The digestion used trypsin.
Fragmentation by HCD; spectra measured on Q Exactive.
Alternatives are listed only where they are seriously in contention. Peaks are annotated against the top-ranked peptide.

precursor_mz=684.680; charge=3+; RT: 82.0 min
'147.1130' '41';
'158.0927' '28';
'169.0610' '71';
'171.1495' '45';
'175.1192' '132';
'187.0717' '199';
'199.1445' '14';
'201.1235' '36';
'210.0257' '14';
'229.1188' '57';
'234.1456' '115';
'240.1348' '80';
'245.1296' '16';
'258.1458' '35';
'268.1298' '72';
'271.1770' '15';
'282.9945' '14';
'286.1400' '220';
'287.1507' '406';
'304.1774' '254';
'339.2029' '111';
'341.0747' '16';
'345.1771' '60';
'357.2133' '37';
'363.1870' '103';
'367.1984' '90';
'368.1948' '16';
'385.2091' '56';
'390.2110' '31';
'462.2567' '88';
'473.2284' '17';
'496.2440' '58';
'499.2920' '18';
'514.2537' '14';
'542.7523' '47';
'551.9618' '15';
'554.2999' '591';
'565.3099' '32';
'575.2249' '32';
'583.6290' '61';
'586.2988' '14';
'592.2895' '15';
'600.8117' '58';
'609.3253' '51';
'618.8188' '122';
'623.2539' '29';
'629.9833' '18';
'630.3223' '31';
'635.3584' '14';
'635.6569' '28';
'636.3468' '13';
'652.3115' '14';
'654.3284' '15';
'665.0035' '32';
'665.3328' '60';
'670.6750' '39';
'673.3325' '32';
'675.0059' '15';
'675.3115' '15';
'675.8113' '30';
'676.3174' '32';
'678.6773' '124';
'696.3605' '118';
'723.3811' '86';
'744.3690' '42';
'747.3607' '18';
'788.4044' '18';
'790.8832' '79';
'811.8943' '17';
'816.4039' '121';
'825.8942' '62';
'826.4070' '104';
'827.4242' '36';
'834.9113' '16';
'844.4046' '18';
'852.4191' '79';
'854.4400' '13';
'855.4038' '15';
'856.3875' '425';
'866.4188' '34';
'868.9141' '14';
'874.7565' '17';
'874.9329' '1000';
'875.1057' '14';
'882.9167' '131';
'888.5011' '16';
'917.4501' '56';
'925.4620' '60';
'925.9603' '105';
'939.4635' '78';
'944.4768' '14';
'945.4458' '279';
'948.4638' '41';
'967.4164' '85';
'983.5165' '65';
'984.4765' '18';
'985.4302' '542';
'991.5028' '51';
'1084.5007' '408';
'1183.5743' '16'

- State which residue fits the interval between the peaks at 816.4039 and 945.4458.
  A gap of 129.0419 fits glutamate (E), residue mass 129.0426.

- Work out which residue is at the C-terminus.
  That is arginine (R).

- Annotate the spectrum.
  y1-17 158.0927, int. GE-18 169.0610, y1 175.1192, int. GE 187.0717, int. EV-28 201.1235, int. EV 229.1188, y2-17 271.1770, b2-17 287.1507, b2 304.1774, b9^2+ 473.2284, y9^2+ 554.2999, y4 565.3099, y16^3+ 583.6290, b11^2+ 600.8117, y10^2+ 618.8188, y17^3+ 635.6569, y5 636.3468, b12^2+ 665.3328, precursor-18^3+ 678.6773, y6 723.3811, b14^2+ 744.3690, a8 788.4044, y14^2+ 790.8832, b8 816.4039, b15^2+ 825.8942, y15^2+ 826.4070, y7 852.4191, y16-17^2+ 866.4188, y16^2+ 874.9329, b16^2+ 882.9167, a9 917.4501, b17^2+ 939.4635, y17-17^2+ 944.4768, b9 945.4458, y8-17 991.5028, b11-17 1183.5743

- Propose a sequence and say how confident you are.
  {"FRPASAGEEVRESAYNLR": "near certain"}